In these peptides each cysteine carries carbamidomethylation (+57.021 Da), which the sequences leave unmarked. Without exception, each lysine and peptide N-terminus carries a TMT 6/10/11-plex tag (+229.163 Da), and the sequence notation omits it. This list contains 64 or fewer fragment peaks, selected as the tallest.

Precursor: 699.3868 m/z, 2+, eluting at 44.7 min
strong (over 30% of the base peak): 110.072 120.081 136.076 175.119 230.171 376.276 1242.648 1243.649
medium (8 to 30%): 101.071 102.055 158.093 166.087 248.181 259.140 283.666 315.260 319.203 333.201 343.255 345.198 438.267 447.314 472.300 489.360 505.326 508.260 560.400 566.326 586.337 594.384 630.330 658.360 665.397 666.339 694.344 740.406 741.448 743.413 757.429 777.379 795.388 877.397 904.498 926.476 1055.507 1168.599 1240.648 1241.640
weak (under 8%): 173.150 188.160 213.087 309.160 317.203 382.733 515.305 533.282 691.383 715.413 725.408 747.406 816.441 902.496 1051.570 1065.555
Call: LEGEVFFATR - confident, 99%
Modified residues: only the fixed ones
Explained intensity: 36%
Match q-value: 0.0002
Protein: Aggrecan core protein (ACAN, P16112)
Stretches of unproven order: G3-E4, A8-T9
Peak annotations: 230.171 is cleaved tag; 120.081 is immonium F; 175.119 is y(1); 757.429 is b(5); 904.498 is b(6); 658.360 is b(4); 102.055 is immonium E; 1055.507 is y(9); 926.476 is y(8); 343.255 is b(1); 472.300 is b(2); 158.093 is y(1)-NH3; 315.260 is a(1); 259.140 is y(2)-NH3; 740.406 is y(6); 1051.570 is b(7)

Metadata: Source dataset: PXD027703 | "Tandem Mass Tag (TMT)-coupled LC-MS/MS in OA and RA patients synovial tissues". The sample derives from Homo sapiens. The sample: run type: fraction series; material: synovial tissue; mixed groups: rheumatoid arthritis pools and osteoarthritis pools; extract: high pH reversed-phase peptide fraction. Protein digestion was performed with trypsin. Precursors were fragmented using HCD; instrument: Q Exactive.